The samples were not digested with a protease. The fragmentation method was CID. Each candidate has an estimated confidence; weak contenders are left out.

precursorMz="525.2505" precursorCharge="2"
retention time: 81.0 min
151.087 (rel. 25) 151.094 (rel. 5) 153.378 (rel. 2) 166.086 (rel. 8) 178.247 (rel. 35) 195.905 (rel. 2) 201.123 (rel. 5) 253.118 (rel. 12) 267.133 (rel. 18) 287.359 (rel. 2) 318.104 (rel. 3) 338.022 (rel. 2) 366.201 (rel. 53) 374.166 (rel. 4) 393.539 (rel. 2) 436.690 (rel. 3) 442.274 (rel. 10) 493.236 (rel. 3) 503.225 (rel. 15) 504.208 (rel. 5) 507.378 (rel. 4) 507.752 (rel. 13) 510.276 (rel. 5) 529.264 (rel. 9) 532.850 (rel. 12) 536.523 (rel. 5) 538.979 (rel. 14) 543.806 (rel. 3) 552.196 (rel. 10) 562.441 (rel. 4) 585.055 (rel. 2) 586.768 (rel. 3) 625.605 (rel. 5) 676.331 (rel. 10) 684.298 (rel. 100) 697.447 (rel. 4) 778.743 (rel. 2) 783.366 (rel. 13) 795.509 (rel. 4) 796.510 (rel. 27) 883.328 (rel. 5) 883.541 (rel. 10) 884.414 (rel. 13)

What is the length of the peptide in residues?
Residue count: 9.

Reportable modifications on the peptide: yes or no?
Modifications to report: none.

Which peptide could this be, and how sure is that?
SSAQFYVTF
Confidence: secure, 99%

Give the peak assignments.
m/z 166.086: y1
m/z 267.133: y2
m/z 366.201: y3
m/z 529.264: y4
m/z 676.331: y5
m/z 374.166: b4
m/z 684.298: b6
m/z 783.366: b7
m/z 884.414: b8
m/z 503.225: b5-18
m/z 504.208: b5-17
m/z 201.123: internal VT

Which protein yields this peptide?
Synaptophysin-like protein 1 (SYPL1, Q16563), residues 113 to 121.

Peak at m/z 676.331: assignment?
m/z 676.331 is labelled y5, which refers to the last 5 residues (FYVTF), charge 1+.